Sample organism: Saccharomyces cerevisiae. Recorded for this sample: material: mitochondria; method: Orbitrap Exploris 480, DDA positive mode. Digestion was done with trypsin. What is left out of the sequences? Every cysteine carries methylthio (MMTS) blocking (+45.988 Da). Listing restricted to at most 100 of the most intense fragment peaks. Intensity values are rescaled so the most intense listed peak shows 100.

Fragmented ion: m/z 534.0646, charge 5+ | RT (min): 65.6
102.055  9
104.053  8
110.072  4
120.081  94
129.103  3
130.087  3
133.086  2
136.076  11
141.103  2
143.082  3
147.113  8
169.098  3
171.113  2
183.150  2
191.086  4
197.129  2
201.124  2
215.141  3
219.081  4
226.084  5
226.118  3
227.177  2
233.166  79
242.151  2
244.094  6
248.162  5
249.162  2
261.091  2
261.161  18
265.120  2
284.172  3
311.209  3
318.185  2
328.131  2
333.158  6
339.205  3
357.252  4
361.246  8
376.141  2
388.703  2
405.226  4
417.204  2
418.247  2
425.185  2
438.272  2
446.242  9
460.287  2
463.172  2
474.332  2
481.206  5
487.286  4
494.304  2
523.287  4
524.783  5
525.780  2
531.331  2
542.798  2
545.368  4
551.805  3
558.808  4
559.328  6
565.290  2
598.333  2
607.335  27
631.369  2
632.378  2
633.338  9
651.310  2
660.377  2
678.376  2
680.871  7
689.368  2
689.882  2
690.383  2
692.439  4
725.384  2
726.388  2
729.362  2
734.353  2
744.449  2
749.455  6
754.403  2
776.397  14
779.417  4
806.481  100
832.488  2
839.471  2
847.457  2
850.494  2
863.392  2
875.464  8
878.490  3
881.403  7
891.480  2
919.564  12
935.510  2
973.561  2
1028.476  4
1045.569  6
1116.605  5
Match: VEHGDLTEFMEIYETQLHHPIK - 99%
Modified residues: none
Calculated monoisotopic mass: 2665.2846 Da
Error: +0.7 ppm
Matched intensity: 31%
Backbone bonds with an ion: 13 of 21
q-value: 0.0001
Protein's organism: Saccharomyces cerevisiae
Marked peaks:
E immonium	102.055
M immonium	104.053
H immonium	110.072
F immonium	120.081
y1-H2O	129.103
y1-NH3	130.087
Y immonium	136.076
y1	147.113
a2	201.124
y3	357.252
y8^2+	487.286
y4	494.304
y9-H2O^2+	542.798
y9^2+	551.805
y5	631.369
y10^2+	633.338
b6	651.310
y11-H2O^2+	680.871
y11^2+	689.882
y11^2+ 13C	690.383
b7-H2O	734.353
y6	744.449
y12^2+	754.403
b8-H2O	863.392
b8	881.403
y8	973.561
b9	1028.476